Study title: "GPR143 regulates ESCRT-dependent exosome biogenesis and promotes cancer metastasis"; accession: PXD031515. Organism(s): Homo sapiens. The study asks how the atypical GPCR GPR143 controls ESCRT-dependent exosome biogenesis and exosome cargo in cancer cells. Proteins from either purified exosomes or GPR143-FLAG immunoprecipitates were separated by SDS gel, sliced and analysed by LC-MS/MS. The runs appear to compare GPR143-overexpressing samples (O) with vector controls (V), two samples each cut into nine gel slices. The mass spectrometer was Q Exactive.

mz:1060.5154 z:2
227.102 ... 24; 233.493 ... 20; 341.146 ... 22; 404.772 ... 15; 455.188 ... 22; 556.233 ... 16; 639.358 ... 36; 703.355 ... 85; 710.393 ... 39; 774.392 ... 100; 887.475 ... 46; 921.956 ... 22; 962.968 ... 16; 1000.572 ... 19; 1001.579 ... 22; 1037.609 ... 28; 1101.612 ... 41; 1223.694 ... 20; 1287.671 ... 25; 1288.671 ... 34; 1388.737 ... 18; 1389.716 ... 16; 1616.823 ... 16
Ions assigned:
703.355,y6
774.392,y7
887.475,y8
1101.612,y10
1388.737,y12
1616.823,y14
921.956,y16++
639.358,y6-CH4SO
710.393,y7-CH4SO
1037.609,y10-CH4SO
1223.694,y11-CH4SO
227.102,int PE
341.146,int NPE
455.188,int NPEN
556.233,int PENNT
Proposed sequence: YNPENNTWTLIAPM[Oxidation]NVAR
Posterior probability: 99%
Mods: oxidation on M14 | Elemental formula: C93H142N26O29S | Calculated mass: 2119.0157 Da | Mass error: +0.3 ppm | Explained intensity: 76% | Protein match: Influenza virus NS1A-binding protein (IVNS1ABP, Q9Y6Y0) | Species: Homo sapiens | Measured neutral mass: 2119.016 Da | Order taken from the database: Y1-N2, P3-E4, T7-W8, T9-L10, P13-R18